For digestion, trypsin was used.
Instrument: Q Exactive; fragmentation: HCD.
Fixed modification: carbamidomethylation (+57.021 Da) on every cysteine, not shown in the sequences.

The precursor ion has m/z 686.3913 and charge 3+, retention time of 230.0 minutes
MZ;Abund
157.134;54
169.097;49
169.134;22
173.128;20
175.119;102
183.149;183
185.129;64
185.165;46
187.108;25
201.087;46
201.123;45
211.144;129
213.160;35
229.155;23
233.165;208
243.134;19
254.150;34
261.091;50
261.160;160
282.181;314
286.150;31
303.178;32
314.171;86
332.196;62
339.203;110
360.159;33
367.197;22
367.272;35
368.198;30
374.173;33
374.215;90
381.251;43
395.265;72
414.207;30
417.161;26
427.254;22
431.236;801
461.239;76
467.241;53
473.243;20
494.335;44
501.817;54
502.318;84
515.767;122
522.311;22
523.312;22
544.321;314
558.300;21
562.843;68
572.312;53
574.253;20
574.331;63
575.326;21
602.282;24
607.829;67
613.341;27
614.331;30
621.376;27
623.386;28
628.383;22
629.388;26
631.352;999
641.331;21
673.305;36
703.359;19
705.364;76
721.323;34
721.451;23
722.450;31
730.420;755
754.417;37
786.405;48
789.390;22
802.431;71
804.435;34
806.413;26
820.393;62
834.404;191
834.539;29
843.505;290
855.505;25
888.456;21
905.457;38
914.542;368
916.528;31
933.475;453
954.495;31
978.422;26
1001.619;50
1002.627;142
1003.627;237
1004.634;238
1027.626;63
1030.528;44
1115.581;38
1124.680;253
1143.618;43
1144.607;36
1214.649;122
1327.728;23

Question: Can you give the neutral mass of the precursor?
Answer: In daltons, 2056.152, from (m/z − 1.00728) × 3.

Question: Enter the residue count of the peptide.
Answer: Peptide length = 19 residues.

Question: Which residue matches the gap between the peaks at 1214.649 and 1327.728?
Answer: A difference of 113.079 is observed; it matches leucine or isoleucine (L/I), residue mass 113.084.

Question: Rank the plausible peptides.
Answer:
1. FLAELMEVPIAIVSLGAQR, probability 0.99

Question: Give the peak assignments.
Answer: internal-LA-CO at 157.134, internal-VS-H2O at 169.097, internal-SL-CO at 173.128, y1 at 175.119, internal-PI-CO at 183.149, internal-LA at 185.129, internal-IV-CO at 185.165, internal-VS at 187.108, internal-AE at 201.087, internal-SL at 201.123, internal-PI at 211.144, internal-IV at 213.160, a2 at 233.165, internal-EL at 243.134, internal-ME at 261.091, b2 at 261.160, internal-PIA at 282.181, y2-NH3 at 286.150, y2 at 303.178, internal-LAE at 314.171, b3 at 332.196, internal-MEV at 360.159, internal-ELM at 374.173, y3 at 374.215, internal-VPIA at 381.251, internal-PIAI at 395.265, y4-NH3 at 414.207, internal-LAEL at 427.254, y4 at 431.236, b4 at 461.239, internal-LMEV at 473.243, internal-PIAIV at 494.335, y5 at 544.321, y11^2 at 562.843, y6-H2O at 613.341, y6-NH3 at 614.331, y6 at 631.352, b6 at 705.364, y7 at 730.420, a7 at 806.413, b7 at 834.404, y8 at 843.505, y9 at 914.542, b8 at 933.475, y10 at 1027.626, b9 at 1030.528, y11 at 1124.680, b10 at 1143.618, b11 at 1214.649, b12 at 1327.728

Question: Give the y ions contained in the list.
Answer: y1, y2, y3, y4, y5, y6, y7, y8, y9, y10 and y11.